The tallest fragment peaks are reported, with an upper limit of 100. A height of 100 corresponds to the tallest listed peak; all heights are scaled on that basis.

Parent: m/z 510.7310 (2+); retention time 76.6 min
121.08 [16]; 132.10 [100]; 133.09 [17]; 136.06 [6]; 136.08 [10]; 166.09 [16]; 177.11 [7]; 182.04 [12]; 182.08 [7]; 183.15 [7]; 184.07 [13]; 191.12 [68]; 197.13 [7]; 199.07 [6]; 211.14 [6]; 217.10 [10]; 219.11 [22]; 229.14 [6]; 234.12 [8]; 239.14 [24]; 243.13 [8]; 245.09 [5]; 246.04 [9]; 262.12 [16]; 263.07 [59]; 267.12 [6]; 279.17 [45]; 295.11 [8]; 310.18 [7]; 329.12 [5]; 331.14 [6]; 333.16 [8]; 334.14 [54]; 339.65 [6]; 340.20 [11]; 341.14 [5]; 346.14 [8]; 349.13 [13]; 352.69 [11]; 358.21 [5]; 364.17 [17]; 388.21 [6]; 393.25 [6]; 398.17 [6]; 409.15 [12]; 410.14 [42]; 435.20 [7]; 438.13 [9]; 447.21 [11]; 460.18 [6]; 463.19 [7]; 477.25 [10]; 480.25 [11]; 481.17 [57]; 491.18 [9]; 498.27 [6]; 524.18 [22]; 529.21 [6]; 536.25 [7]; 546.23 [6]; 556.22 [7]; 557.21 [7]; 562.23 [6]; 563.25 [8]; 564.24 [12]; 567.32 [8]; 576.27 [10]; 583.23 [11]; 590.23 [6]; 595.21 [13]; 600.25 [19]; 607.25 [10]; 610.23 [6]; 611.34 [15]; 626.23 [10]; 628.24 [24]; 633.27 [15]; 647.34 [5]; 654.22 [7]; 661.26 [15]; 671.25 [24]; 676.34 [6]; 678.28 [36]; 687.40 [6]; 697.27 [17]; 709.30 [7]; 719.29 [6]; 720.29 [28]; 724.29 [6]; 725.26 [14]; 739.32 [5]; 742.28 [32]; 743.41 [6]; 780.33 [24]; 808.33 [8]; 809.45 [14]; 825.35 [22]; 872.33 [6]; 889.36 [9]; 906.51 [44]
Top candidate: AFDM[+15.9949]FNFL
ID confidence: 99%
Modifications: oxidation on M4
Formula: C49H65N9O13S
Error: +5.1 ppm
Explained intensity: 39%
Source protein: Histone-lysine N-methyltransferase 2A (KMT2A, Q03164)
Location: 3774-3781
Taxon: Homo sapiens
Residues whose order the peaks leave open: A1-F2
Identified fragments:
| m/z | ion |
|---|---|
| 132.10 | y1 |
| 191.12 | a2 |
| 219.11 | b2 |
| 279.17 | y2 |
| 334.14 | b3 |
| 410.14 | int(FDM[+15.9949]) |
| 481.17 | b4 |
| 524.18 | int(DM[+15.9949]FN) |
| 556.22 | int(M[+15.9949]FNF) |
| 557.21 | int(FDM[+15.9949]F) |
| 564.24 | b5-CH4SO |
| 600.25 | a5 |
| 610.23 | b5-H2O |
| 628.24 | b5 |
| 678.28 | b6-CH4SO |
| 725.26 | b6-NH3 |
| 825.35 | b7-CH4SO |
| 872.33 | b7-NH3 |
| 889.36 | b7 |

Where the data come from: This sample is of Homo sapiens origin. Sample details: strain: C1R.B*35:01; material: B-lymphoblastoid cells; genotype: transfected with HLA-B*35:01; treatment: uninfected; extract: HLA class I peptides immunopurified with W6/32 antibody; fraction: pool 4. A protease was not used on the sample before the peptides were measured. Instrument of acquisition: Q Exactive.